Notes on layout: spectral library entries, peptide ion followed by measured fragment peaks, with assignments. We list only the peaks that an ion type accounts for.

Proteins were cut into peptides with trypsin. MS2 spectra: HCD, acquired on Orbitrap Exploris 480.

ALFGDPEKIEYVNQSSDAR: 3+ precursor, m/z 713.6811
102.055 10 imm(E)
120.081 81 imm(F)
136.075 72 imm(Y)
157.133 100 a2
159.076 9 internal-DA-CO
175.119 23 y1
185.128 53 b2
187.071 10 internal-DA
227.102 9 internal-PE
246.155 53 y2
320.123 27 internal-FGD
355.198 16 internal-PEK
448.213 18 y4
504.248 16 b5
535.245 55 y5
646.281 9 y6-NH3
663.306 35 y6
730.358 14 b13-NH3²⁺
777.347 93 y7
809.890 10 y14-NH3²⁺
818.402 31 y14²⁺
858.423 9 b8
876.414 32 y8
904.434 17 y16²⁺
969.447 10 y17-NH3²⁺
971.520 11 b9
977.962 38 y17²⁺
1039.485 23 y9
1100.552 33 b10
1168.517 25 y10
1263.620 23 b11
1281.597 17 y11
Confidence in the match: confident